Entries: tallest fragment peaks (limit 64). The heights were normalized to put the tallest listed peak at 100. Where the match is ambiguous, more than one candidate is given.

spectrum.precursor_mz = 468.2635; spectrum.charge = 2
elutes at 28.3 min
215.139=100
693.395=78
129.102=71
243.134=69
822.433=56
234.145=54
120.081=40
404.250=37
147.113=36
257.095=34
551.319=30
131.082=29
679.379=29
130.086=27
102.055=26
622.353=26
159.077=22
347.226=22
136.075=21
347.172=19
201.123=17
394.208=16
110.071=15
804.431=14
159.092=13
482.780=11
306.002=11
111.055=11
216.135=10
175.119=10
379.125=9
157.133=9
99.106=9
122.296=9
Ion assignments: [(147.113, "y1"), (234.145, "y2"), (347.226, "y3"), (404.250, "y4"), (551.319, "y5"), (622.353, "y6"), (693.395, "y7"), (822.433, "y8"), (243.134, "b2"), (129.102, "y1-H2O"), (130.086, "y1-NH3"), (216.135, "y2-H2O"), (804.431, "y8-H2O"), (215.139, "a2"), (201.123, "int(LS)"), (347.172, "int(AAFG)"), (102.055, "imm E"), (120.081, "imm F")]
Assignment: IEAAFGLSK
How sure: high, 99%
Modified residues: none; Elemental formula: C43H70N10O13; Mass error: +0.1 ppm; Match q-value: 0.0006; Neutral mass: 934.512 Da

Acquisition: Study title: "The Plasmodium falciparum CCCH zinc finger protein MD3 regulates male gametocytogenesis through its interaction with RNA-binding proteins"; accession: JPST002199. The proteins were cleaved with trypsin. For these spectra the fragmentation method was HCD.